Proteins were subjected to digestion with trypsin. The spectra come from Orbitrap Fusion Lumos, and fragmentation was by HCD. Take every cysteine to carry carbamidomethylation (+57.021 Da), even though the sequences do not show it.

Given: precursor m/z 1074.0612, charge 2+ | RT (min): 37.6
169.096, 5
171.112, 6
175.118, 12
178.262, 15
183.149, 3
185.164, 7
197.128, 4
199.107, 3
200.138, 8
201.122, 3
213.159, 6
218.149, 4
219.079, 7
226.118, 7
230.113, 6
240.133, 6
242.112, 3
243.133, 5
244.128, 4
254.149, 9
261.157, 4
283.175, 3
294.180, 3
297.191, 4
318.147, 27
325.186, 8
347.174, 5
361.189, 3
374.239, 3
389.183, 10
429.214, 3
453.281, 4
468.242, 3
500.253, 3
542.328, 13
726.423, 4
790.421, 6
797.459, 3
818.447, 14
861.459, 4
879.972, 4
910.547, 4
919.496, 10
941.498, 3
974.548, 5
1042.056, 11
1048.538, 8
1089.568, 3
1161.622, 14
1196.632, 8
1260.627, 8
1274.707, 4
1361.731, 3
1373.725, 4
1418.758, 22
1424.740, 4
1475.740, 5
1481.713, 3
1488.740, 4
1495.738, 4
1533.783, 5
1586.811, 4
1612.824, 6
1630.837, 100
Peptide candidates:
1) GLM[Oxidation]AKPDGSIIETPITANFR (confidence 99%)
Calculated mass: 2146.1092 Da; Mass error: -0.6 ppm; Intensity explained: 64%; Bonds covered: 13 of 19; Residues whose order the peaks leave open: G1-L2, P14-F19
Fragment assignments:
169.096, 5 [?]
171.112, 6 [b2]
175.118, 12 [y1]
178.262, 15 [?]
183.149, 3 [?]
185.164, 7 [?]
197.128, 4 [?]
199.107, 3 [int TP]
200.138, 8 [int AK]
201.122, 3 [int SI]
213.159, 6 [?]
218.149, 4 [?]
219.079, 7 [int M[Oxidation]A]
226.118, 7 [?]
230.113, 6 [?]
240.133, 6 [?]
242.112, 3 [?]
243.133, 5 [int IE]
244.128, 4 [?]
254.149, 9 [b3-CH4SO]
261.157, 4 [?]
283.175, 3 [?]
294.180, 3 [?]
297.191, 4 [int AKP]
318.147, 27 [b3]
325.186, 8 [b4-CH4SO]
347.174, 5 [int M[Oxidation]AK]
361.189, 3 [a4]
374.239, 3 [?]
389.183, 10 [b4]
429.214, 3 [?]
453.281, 4 [b5-CH4SO]
468.242, 3 [?]
500.253, 3 [b5-NH3]
542.328, 13 [?]
726.423, 4 [?]
790.421, 6 [?]
797.459, 3 [?]
818.447, 14 [y7]
861.459, 4 [?]
879.972, 4 [y16++]
910.547, 4 [?]
919.496, 10 [y8]
941.498, 3 [?]
974.548, 5 [?]
1042.056, 11 [prec-CH4SO++]
1048.538, 8 [y9]
1089.568, 3 [?]
1161.622, 14 [y10]
1196.632, 8 [?]
1260.627, 8 [?]
1274.707, 4 [y11]
1361.731, 3 [y12]
1373.725, 4 [?]
1418.758, 22 [y13]
1424.740, 4 [?]
1475.740, 5 [?]
1481.713, 3 [?]
1488.740, 4 [?]
1495.738, 4 [?]
1533.783, 5 [y14]
1586.811, 4 [?]
1612.824, 6 [y15-H2O]
1630.837, 100 [y15]